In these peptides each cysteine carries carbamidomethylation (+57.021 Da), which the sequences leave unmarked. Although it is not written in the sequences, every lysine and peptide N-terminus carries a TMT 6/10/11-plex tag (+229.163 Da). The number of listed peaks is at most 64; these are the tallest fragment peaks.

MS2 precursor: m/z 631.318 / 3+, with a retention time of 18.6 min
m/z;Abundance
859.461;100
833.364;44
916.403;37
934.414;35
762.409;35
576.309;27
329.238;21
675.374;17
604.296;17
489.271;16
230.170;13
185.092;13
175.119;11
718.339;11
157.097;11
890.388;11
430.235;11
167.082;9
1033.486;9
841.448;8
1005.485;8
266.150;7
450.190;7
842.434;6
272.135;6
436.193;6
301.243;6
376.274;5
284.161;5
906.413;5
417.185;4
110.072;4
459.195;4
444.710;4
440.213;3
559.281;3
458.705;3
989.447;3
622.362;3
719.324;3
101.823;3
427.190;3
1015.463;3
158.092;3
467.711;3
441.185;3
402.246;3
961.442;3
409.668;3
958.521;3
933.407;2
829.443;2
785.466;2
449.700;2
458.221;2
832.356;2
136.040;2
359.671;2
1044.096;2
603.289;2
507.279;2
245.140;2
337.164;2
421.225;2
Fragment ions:
mz,ion
175.119,y1 +R
402.246,y3 +IN
245.140,y4(2+) +S
576.309,y5 +S
675.374,y6 +V
762.409,y7 +S
859.461,y8 +P
430.235,y8(2+)
329.238,b1 +V
489.271,b2 +C
604.296,b3 +D
718.339,b4 +N
833.364,b5 +D
934.414,b6 +T
1033.486,b7 +V
158.092,y1-NH3
272.135,y2-NH3
559.281,y5-NH3
841.448,y8-H2O
842.434,y8-NH3
421.225,y8-H2O(2+)
916.403,b6-H2O
1015.463,b7-H2O
301.243,a1
906.413,a6
1005.485,a7
157.097,int. PS-CO
167.082,int. PS-H2O
185.092,int. PS
266.150,int. VPS-H2O
284.161,int. VPS
458.221,int. PSVSS
230.170,tag ion
Top hit: VCDNDTVPSVSSINR
Assignment confidence: 0.99
Calculated mass: 1890.9308 Da
Bonds covered: 13 of 14

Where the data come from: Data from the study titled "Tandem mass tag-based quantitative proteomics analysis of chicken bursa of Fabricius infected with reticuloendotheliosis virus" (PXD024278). organism=Gallus gallus. The peptides come from proteins digested with trypsin. Peptides were fragmented with HCD and the spectra were recorded on Q Exactive Plus.